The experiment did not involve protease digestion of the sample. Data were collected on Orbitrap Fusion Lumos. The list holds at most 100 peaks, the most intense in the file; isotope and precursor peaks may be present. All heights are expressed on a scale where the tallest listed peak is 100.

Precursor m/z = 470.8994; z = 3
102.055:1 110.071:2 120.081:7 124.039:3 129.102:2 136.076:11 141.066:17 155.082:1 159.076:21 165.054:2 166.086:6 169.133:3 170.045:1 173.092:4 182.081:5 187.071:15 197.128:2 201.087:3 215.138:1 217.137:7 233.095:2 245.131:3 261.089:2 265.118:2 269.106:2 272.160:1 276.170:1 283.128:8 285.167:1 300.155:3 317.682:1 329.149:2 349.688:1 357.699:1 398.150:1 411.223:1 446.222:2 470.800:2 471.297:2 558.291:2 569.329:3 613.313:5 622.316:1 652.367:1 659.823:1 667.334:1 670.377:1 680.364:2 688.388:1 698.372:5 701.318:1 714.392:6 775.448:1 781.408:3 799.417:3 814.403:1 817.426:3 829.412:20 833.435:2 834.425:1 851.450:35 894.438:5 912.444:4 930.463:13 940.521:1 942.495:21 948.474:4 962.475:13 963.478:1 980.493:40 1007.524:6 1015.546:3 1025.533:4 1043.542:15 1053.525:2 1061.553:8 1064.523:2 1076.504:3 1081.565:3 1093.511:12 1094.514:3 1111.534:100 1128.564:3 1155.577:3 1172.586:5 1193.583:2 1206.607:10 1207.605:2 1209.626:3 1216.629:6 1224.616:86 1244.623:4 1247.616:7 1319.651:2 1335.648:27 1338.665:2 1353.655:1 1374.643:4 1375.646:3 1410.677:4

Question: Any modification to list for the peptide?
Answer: Negative.

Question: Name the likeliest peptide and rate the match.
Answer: GEIMEHRFKTY - 99%

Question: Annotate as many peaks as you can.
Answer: 102.055: Imm-E, 110.071: Imm-H, 120.081: Imm-F, 136.076: Imm-Y, 159.076: a2, 182.081: y1, 187.071: b2, 217.137: internal IM-CO, 233.095: internal ME-CO, 245.131: internal IM, 261.089: internal ME, 265.118: y2-H2O, 272.160: a3, 276.170: internal FK, 283.128: y2, 300.155: b3, 357.699: y5^2, 398.150: internal MEH, 411.223: y3, 558.291: y4, 569.329: internal HRFK, 714.392: y5, 833.435: y6-H2O, 834.425: y6-NH3, 851.450: y6, 962.475: y7-H2O, 963.478: y7-H2O 13C, 980.493: y7, 1111.534: y8, 1128.564: b9, 1206.607: y9-H2O, 1207.605: y9-H2O 13C, 1224.616: y9, 1335.648: y10-H2O, 1353.655: y10, 1410.677: precursor

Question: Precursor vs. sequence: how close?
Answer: Theory gives m/z 470.8993; the error is then +0.1 ppm.